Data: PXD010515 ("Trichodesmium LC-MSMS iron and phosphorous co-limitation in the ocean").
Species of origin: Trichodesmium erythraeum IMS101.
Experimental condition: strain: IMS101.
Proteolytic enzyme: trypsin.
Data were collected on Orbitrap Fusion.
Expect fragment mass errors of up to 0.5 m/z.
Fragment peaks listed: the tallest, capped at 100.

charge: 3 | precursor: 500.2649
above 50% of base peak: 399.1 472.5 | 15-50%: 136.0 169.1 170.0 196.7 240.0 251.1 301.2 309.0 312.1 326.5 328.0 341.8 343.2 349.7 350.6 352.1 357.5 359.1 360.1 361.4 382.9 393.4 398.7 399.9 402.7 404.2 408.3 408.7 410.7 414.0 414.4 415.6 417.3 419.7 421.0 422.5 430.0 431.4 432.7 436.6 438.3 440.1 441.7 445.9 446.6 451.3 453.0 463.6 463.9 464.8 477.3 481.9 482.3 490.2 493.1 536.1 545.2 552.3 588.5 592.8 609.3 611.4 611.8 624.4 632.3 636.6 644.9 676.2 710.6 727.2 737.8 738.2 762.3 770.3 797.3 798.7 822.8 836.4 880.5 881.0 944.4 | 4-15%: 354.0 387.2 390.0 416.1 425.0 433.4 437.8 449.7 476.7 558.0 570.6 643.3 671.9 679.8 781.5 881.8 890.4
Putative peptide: VNGGQVM[+15.9949]STHIIAR (confidence 98%)
PTMs: oxidation on M7 | Chemical formula: C62H107N21O20S | Monoisotopic mass: 1497.7722 Da | Intensity explained: 16% | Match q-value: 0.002 | Taxon: Trichodesmium erythraeum | Observed mass: 1497.773 Da | Order not shown by the fragments: V1-N2, Q5-V6, S8-T9, H10-I11, I12-R14
Fragment ions:
b_4+	328.0
b_7++	352.1
y_3+	359.1
y_7++	399.1
b_9++	445.9
y_8++ or y_4+	472.5
y_5+	609.3
y_12++	643.3
y_7+	797.3
b_9+	890.4
y_8+	944.4